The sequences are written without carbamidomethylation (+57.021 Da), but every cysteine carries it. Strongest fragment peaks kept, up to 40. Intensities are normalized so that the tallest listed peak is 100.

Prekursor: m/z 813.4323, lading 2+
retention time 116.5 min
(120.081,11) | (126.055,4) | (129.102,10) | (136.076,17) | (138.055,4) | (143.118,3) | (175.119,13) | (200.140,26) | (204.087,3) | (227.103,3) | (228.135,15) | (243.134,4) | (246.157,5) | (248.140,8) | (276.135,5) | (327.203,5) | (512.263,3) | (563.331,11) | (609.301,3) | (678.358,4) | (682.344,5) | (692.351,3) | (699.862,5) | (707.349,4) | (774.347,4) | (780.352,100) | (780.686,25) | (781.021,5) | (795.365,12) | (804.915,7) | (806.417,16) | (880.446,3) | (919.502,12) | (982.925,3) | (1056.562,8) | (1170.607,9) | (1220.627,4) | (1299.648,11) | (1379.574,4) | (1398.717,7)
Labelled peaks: 175.119 [y1 +R]; 563.331 [y4 +FQI]; 678.358 [y5 +D]; 806.417 [y6 +Q]; 919.502 [y7 +I]; 1056.562 [y8 +H]; 1170.607 [y9 +N]; 1299.648 [y10 +E]; 1398.717 [y11 +V]; 699.862 [y11++]; 228.135 [b2 +NI]; 327.203 [b3 +V]; 707.349 [b6 +ENH]; 200.140 [a2]; 804.915 [p-NH3++]; 248.140 [int FQ-CO]; 276.135 [int FQ]; 120.081 [imm F]
Likeliest peptide: NIVENHIQDFQIR
Assignment confidence: 99%
Error: +11.0 ppm
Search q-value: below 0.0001
Source protein: Dolichyl-diphosphooligosaccharide--protein glycosyltransferase subunit 1 (A0A8R1WP08)
Residues: 413-425
Measured neutral mass: 1624.850 Da
Order taken from the database: N1-I2, F10-I12

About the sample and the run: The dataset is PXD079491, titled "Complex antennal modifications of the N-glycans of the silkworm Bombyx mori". Organism(s): Bombyx mori. Silkworm proteins, HILIC-enriched and trypsin-digested in solution (or gel bands in-gel digested), run on an Ultimate 3000 nano-HPLC with PepMap precolumn and a Q Exactive HF by LC-MS/MS. enzyme=trypsin. Instrument and fragmentation method: Q Exactive HF, HCD.